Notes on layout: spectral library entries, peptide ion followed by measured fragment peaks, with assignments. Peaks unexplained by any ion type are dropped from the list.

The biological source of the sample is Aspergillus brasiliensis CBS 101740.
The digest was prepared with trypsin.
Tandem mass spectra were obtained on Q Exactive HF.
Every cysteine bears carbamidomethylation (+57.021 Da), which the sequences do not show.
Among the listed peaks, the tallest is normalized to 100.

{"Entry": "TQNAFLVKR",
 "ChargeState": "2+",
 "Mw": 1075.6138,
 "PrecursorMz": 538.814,
 "mz": [84.045,84.081,86.097,101.071,120.081,158.092,175.119,186.087,212.102,230.113,303.214,344.153,402.282,415.194,479.778,515.364,530.295,662.433,733.473,830.479,847.512,958.539],
 "abundance": [15,67,14,8,13,10,51,7,10,62,12,12,12,7,21,19,5,36,28,13,100,8],
 "ion": ["Q-17 immonium","K-17 immonium","L/I immonium","Q immonium","F immonium","y1-17","y1","int NA","b2-18","b2","y2","b3","y3","b4","y8-17(2+)","y4","prec-17(2+)","y5","y6","y7-17","y7","y8-17"]}
Reliability: 99%